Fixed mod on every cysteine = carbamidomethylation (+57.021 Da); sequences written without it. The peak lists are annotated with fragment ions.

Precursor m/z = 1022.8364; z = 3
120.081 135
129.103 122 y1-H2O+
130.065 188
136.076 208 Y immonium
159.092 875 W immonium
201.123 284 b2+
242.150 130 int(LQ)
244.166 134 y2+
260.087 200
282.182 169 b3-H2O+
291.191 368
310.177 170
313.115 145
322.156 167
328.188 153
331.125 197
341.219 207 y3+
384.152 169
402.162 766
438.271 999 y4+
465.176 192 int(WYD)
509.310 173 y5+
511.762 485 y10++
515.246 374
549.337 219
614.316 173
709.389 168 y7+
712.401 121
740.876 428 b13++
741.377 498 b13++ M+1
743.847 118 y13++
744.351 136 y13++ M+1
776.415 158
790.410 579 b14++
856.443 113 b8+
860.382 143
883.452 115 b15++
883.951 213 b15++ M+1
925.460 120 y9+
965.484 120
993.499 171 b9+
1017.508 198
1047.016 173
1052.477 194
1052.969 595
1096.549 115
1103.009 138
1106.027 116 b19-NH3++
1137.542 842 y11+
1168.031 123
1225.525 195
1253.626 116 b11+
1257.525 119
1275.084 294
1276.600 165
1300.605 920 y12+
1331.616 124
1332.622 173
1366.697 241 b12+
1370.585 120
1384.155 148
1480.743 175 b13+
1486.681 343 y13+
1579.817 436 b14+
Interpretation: ISVDEALQHPYINVWYDPSEAEAPPPK isolated at M+1 - highly likely, 90%
Share of listed intensity explained: 59% | Cleavages seen: 16 of 26 | From protein: Mitogen-activated protein kinase 8 (MAPK8, P45983) | Taxon: Homo sapiens | Observed mass: 3065.487 Da (M+1 peak) | Order taken from the database: I1-S2, V3-Q8, P10-Y11, S19-E20, A21-E22, P26-K27

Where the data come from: Origin (species): Homo sapiens. Sample conditions: material: cells; strain: 143B.TK- and its rho0 derivative (mixed); method: SILAC labelling, Q Exactive; silac mix: rho0 cells versus parental 143B.TK- cells. The digestion used trypsin. The technique used to fragment the peptides was HCD.